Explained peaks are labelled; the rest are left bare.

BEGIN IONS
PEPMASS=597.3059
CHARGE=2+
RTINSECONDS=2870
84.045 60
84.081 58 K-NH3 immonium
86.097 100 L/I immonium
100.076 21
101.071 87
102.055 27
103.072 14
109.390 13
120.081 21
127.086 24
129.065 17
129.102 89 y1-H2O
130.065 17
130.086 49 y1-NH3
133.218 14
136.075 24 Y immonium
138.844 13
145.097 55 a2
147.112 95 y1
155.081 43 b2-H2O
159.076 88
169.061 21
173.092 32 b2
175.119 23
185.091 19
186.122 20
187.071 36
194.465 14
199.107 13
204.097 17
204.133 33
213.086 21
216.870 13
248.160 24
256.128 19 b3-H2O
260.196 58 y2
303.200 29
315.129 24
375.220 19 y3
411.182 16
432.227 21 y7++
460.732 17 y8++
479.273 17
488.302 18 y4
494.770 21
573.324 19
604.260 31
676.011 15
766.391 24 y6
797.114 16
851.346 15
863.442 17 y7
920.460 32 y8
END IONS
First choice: ATTGPDYLDIK
Confidence in the match: almost certain, 99%
Lower-ranked matches: none in contention
Mods: none
Monoisotopic mass: 1192.5976 Da
Precursor mass error: -0.3 ppm
Share of listed intensity explained: 47%
Bonds covered: 8 of 10
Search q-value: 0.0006
Protein match: Lipoyl synthase (lipA, A0A0K2GC06)
Protein positions: 25-35
Species: Nitrospira moscoviensis
Precursor neutral mass: 1192.597 Da

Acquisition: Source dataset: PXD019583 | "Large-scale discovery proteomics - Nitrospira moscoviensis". The material is from Nitrospira moscoviensis. Recorded for this sample: run type: fraction series; strain: M-1; genome: NZ_CP011801.1; material: cells; medium: NOB mineral salts medium with nitrite; setting: membrane bioreactor, steady state; extract: soluble protein fraction, high pH reversed-phase fractionated; fraction: high pH fraction 2. Proteins were cut into peptides with trypsin. For these measurements the instrument was Q Exactive.